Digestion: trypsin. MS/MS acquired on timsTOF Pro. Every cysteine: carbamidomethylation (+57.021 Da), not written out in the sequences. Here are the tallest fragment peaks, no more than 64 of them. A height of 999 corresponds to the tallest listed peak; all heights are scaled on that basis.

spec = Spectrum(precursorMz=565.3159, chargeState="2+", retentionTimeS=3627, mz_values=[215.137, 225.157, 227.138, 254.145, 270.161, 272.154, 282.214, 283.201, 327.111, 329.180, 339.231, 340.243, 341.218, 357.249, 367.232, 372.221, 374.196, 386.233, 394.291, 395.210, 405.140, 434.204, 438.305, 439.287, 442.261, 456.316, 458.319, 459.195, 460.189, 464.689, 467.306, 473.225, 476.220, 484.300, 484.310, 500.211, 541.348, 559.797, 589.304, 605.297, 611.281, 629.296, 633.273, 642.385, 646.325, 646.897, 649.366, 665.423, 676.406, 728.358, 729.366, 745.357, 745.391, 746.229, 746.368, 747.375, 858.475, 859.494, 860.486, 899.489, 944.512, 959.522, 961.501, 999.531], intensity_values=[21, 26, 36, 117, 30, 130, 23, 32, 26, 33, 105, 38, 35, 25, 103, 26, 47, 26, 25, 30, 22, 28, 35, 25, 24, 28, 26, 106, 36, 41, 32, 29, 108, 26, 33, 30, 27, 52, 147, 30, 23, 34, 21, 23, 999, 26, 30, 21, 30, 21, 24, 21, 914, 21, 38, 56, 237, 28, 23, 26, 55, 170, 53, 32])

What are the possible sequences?
GLTLVGLWDR, very high

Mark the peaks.
215.137 internal LT | 254.145 b(3)-H2O | 367.232 b(4)-H2O | 456.316 a(5) | 459.195 y(3)-NH3 | 476.220 y(3) | 484.310 b(5) | 589.304 y(4) | 629.296 y(5)-NH3 | 646.325 y(5) | 745.391 y(6) | 858.475 y(7) | 959.522 y(8)

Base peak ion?
The ion y(5) accounts for m/z 646.325: the last 5 residues (GLWDR), charge 1+.